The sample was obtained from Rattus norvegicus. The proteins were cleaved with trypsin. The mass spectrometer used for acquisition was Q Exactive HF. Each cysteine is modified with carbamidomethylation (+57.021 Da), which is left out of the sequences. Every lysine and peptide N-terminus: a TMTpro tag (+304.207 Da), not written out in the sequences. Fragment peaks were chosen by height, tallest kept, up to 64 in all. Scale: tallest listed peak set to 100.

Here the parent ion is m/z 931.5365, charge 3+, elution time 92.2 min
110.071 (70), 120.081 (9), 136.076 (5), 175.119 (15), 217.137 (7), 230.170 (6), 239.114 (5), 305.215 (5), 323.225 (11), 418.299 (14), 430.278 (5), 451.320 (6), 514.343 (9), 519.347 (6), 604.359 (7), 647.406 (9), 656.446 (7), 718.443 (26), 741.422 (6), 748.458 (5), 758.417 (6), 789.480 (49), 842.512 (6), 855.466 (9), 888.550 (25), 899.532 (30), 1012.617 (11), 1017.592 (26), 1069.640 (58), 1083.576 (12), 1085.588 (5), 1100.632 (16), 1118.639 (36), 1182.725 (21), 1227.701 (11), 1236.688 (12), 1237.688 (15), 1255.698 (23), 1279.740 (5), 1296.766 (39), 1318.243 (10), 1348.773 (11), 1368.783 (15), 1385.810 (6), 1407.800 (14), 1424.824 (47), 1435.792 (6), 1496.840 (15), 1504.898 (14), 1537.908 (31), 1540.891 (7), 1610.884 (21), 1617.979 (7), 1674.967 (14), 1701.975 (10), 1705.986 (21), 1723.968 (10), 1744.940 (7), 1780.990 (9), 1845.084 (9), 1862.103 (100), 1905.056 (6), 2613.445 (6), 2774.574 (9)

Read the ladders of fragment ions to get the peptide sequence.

With m/z 931.5365 and charge 3+, the precursor has a neutral mass of 2791.588 Da.

Stepping through the y ions from the C-terminus, beginning from water plus a proton (19.018):
y1 175.119: +156.101 = R
y ion 430.278: +255.159 = a gap that may be R + V (this step gives no order)
y ion 656.446: +226.168 = a mass that would fit L/I + L/I
y ion 842.512: +186.066 = a gap that may be W, or A + D, or E + G (this step gives no order)
y ion 899.532: +57.020 = G
y ion 1012.617: +113.085 = L/I
y ion 1069.640: +57.023 = G
y ion 1182.725: +113.085 = L/I
y ion 1296.766: +114.041 = N
y ion 1424.824: +128.058 = Q
y ion 1537.908: +113.084 = L/I
y ion 1674.967: +137.059 = H
y ion 1905.056: +230.089 = a gap that may be E + T, or M + V (this step gives no order)
Between the last y ion and the whole peptide (MH+): 887.54 = a gap, left open

With a proton (1.007) as the starting point, the b ladder from the N-terminus reads:
b1 418.299: +417.292 = L/I with the terminal +304.21
b2 519.347: +101.048 = T
b3 647.406: +128.059 = Q
b4 718.443: +71.037 = A
b5 789.480: +71.037 = A
b6 888.550: +99.070 = V
b7 1017.592: +129.042 = E
b8 1118.639: +101.047 = T
b9 1255.698: +137.059 = H
b10 1368.783: +113.085 = L/I
b11 1496.840: +128.057 = Q
b12 1610.884: +114.044 = N
b13 1723.968: +113.084 = L/I
b14 1780.990: +57.022 = G

Putting the steps together: LTQAAVETHLQNLGLG<gap 186.066><gap 226.168><gap 255.159>R. This is not a full sequence. Any L could be I.

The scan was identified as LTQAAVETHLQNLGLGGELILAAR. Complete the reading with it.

GE weighs 186.064, for the gap of 186.066.
LI weighs 226.168, for the gap of 226.168.
LAA weighs 255.158, for the gap of 255.159.
Calculated mass 2791.588 Da; observed 2791.588 Da.

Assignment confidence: confident, 99%
Ions assigned:
110.071	immonium H
175.119	y1
239.114	internal TH
305.215	tag ion
418.299	b1
430.278	y4
519.347	b2
647.406	b3
656.446	y6
718.443	b4
789.480	b5
842.512	y8
888.550	b6
899.532	y9
1012.617	y10
1017.592	b7
1069.640	y11
1100.632	b8-H2O
1118.639	b8
1182.725	y12
1227.701	a9
1237.688	b9-H2O
1255.698	b9
1279.740	y13-NH3
1296.766	y13
1368.783	b10
1407.800	y14-NH3
1424.824	y14
1496.840	b11
1537.908	y15
1610.884	b12
1674.967	y16
1723.968	b13
1780.990	b14
1905.056	y18